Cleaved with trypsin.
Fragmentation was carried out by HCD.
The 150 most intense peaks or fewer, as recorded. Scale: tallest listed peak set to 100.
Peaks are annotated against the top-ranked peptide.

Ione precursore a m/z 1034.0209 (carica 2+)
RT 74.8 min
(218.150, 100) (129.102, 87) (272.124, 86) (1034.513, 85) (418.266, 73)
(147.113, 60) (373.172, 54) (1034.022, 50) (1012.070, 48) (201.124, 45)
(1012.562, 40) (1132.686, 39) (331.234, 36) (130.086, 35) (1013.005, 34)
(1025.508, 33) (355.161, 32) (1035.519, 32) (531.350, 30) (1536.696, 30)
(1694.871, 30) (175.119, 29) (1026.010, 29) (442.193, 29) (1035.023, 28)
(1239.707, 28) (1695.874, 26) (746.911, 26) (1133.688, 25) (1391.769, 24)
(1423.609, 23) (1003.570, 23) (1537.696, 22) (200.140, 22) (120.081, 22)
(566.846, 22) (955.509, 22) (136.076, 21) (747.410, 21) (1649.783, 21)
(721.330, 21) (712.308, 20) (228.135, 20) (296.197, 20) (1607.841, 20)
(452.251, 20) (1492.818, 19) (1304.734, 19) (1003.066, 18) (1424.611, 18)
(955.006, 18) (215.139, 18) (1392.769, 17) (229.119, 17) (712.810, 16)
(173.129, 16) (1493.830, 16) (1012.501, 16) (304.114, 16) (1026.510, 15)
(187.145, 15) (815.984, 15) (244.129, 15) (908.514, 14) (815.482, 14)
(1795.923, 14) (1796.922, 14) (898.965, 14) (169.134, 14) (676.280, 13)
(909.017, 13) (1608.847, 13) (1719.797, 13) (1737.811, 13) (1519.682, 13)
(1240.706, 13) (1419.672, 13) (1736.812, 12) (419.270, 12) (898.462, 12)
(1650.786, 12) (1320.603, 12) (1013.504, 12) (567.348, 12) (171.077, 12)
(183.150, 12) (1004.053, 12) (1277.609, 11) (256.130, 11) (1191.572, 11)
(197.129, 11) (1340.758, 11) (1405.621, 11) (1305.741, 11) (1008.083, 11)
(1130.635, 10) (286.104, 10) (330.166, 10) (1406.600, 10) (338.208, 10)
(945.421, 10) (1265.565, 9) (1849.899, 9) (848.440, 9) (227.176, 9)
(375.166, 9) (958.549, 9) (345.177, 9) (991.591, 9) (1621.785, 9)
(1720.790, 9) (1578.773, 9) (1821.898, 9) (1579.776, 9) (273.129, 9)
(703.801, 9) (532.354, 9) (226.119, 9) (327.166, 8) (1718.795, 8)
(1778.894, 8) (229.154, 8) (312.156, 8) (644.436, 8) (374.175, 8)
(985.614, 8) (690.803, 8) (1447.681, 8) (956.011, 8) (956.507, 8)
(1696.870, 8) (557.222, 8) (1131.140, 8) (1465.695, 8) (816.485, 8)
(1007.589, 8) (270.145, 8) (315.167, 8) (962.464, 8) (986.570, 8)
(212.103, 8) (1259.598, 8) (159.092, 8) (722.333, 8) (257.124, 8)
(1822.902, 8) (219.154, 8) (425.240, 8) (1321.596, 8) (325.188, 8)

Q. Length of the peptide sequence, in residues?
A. Residues: 19.

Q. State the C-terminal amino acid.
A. Lysine (K)

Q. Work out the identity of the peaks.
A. y1 +K (147.113); y2 +A (218.150); y3 +L (331.234); y4 +S (418.266); y5 +L (531.350); y6 +L (644.436); y9 +RNA (985.614); y10 +F (1132.686); y10++ (566.846); y12 +GD (1304.734); y13 +S (1391.769); y14 +T (1492.818); y14++ (746.911); y15 +D (1607.841); y16 +S (1694.871); y17 +T (1795.923); y17++ (898.462); y18++ +I (955.006); b2 +[+43.0058]-DI (272.124); b3 +T (373.172); b6 +SDT (676.280); b13 (1423.609); b13++ (712.308); b14 +L (1536.696); b15 +L (1649.783); b16 +S (1736.812); b17 +L (1849.899); y1-H2O (129.102); y1-NH3 (130.086); y2-H2O (200.140); y2-NH3 (201.124); y17-NH3 (1778.894); b3-H2O (355.161); b4-H2O (442.193); b5-H2O (557.222); b13-NH3++ (703.801); b16-H2O (1718.795); b16-NH3 (1719.797); a2 (244.129); a3 (345.177); a15 (1621.785); a17 (1821.898); p-NH3++ (1025.508); p++ (1034.022); internal-IT-CO (187.145); internal-IT-H2O (197.129); internal-IT (215.139); internal-LL (227.176); internal-TSD-H2O (286.104); internal-TSD (304.114); Imm-F (120.081); y2 isotope (219.154); b2 isotope (273.129); b3 isotope (374.175); y4 isotope (419.270); y5 isotope (532.354); y10++ isotope (567.348); b13++ isotope (712.810); y14++ isotope (747.410); y17++ isotope (898.965); y18++ isotope (955.509); y18++ 2nd isotope (956.011); y18++ 3rd isotope (956.507); p-NH3++ isotope (1026.010); p-NH3++ 2nd isotope (1026.510); y10 isotope (1133.688); y12 isotope (1305.741); y13 isotope (1392.769); b13 isotope (1424.611); y14 isotope (1493.830); b14 isotope (1537.696); y15 isotope (1608.847); b15 isotope (1650.786); y16 isotope (1695.874); y16 2nd isotope (1696.870); b16-NH3 isotope (1720.790); b16 isotope (1737.811); y17 isotope (1796.922); a17 isotope (1822.902)

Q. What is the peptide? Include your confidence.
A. [+43.0058]-DITSDTSGDFRNALLSLAK - secure, 99%